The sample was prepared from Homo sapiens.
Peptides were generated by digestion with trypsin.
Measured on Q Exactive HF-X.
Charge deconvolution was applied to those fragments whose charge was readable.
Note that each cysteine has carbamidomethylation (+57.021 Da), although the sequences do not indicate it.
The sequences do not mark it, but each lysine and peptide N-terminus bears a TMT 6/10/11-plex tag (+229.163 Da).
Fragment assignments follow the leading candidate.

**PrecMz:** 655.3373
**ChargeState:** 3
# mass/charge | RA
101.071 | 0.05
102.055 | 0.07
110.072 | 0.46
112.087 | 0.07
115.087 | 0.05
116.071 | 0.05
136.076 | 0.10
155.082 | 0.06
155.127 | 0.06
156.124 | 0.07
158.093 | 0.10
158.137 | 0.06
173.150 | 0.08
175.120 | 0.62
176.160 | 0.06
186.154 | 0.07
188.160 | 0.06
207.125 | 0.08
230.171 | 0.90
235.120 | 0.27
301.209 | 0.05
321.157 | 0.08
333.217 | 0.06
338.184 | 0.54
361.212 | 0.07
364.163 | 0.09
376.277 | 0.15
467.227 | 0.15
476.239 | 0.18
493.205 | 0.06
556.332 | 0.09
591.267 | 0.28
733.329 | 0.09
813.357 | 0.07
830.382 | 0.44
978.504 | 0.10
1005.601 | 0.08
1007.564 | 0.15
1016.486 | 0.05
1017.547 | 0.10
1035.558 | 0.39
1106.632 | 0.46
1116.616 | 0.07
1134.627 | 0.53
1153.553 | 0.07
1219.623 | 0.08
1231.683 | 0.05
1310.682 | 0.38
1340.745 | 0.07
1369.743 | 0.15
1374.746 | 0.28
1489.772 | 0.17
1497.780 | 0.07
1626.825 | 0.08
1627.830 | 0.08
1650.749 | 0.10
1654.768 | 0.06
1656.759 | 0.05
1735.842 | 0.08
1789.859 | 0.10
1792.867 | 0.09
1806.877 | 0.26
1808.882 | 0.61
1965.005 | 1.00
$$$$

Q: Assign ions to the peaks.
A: 230.171 = cleaved tag, 175.120 = y1, 338.184 = y2, 1134.627 = b6, 1106.632 = a6, 110.072 = imm H, 830.382 = y6, 1035.558 = b5, 591.267 = b3, 235.120 = internal PH, 476.239 = b2, 1007.564 = a5, 467.227 = y3, 136.076 = imm Y, 158.093 = y1-17, 1017.547 = b5-18, 364.163 = internal PHE, 733.329 = y5, 1627.830 = b10 iso1, 207.125 = internal PH-28, 321.157 = y2-17, 1626.825 = b10, 1497.780 = b9, 102.055 = imm E, 361.212 = b1, 813.357 = y6-17, 112.087 = imm R-17, 1116.616 = b6-18, 333.217 = a1, 493.205 = internal PHEE, 1231.683 = b7, 1016.486 = y8

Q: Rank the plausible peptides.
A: MDDKSVPHEEYR
Certainty: 99%
Also possible: none in contention

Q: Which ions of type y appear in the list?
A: y1, y2, y3, y5, y6 and y8.